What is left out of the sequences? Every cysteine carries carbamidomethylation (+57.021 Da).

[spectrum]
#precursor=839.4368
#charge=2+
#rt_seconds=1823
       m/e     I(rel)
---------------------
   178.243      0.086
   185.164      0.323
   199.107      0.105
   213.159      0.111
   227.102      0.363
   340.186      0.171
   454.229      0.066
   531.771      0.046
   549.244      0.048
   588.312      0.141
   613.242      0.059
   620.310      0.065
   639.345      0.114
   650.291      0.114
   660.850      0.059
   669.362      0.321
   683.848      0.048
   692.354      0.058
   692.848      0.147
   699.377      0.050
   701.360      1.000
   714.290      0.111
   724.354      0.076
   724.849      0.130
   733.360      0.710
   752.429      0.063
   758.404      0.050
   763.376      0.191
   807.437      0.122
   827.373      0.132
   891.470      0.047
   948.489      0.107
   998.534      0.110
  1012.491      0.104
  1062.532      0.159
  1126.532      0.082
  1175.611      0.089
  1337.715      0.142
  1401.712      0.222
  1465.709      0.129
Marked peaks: [(613.242, "y5"), (714.290, "y6 +T"), (827.373, "y7 +L"), (1012.491, "y9 +GK"), (1126.532, "y10 +N"), (620.310, "y11²⁺ +L"), (1465.709, "y13 +PE"), (733.360, "y13²⁺"), (213.159, "b2 +VI"), (549.244, "y5-CH4SO"), (650.291, "y6-CH4SO"), (763.376, "y7-CH4SO"), (891.470, "y8-CH4SO"), (948.489, "y9-CH4SO"), (1062.532, "y10-CH4SO"), (1175.611, "y11-CH4SO"), (588.312, "y11-CH4SO²⁺"), (1401.712, "y13-CH4SO"), (701.360, "y13-CH4SO²⁺"), (724.354, "y13-H2O²⁺"), (724.849, "y13-NH3²⁺"), (185.164, "a2"), (807.437, "p-CH4SO²⁺"), (340.186, "internal-IPE"), (454.229, "internal-PELN"), (639.345, "internal-PELNGK")]
Candidate: VIPELNGKLTGM[+15.9949]SM[+15.9949]R
Probability: 99%
Modified residues: oxidation on M12 and oxidation on M14
Formula: C70H124N20O23S2
Theoretical neutral mass: 1676.8590 Da
Precursor neutral mass: 1676.859 Da
Order taken from the database: V1-I2, P3-E4, G7-K8, G11-R15

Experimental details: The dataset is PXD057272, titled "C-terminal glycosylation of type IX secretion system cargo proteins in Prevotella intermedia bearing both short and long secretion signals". The sample was obtained from Prevotella intermedia ATCC 25611 = DSM 20706. Experimental condition: strain: ATCC 25611; medium: brain-heart infusion and tryptic soy broth with hemin, vitamin K and cysteine; time: 24 h growth. Peptides were generated by digestion with trypsin. Instrument | Orbitrap Fusion Lumos.